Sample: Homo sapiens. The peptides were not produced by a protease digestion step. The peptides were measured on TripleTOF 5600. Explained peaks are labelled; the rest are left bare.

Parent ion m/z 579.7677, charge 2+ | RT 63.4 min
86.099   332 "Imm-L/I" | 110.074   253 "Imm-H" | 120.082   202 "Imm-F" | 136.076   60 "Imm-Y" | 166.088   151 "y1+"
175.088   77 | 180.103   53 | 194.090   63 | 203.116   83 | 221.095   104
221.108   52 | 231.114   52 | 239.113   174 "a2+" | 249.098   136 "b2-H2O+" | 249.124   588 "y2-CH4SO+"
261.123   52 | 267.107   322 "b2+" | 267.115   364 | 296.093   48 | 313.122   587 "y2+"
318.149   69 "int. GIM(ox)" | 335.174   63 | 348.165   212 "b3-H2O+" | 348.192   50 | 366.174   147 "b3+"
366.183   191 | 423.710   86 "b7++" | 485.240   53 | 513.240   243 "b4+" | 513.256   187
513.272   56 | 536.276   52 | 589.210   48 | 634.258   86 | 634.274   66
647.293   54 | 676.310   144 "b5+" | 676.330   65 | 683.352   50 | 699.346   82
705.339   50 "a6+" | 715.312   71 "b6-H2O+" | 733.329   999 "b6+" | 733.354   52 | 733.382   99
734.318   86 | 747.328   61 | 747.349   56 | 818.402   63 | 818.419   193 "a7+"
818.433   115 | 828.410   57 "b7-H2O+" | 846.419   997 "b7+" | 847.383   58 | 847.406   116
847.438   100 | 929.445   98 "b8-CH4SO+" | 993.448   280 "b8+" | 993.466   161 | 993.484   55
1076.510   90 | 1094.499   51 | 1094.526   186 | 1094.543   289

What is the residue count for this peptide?
9 residues long.

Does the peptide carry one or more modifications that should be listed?
Yes (oxidation on M8).

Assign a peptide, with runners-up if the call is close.
HEVFYGIM(ox)F - confident, 99%

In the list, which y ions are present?
y1 and y2.

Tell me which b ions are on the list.
b2, b3, b4, b5, b6, b7 and b8.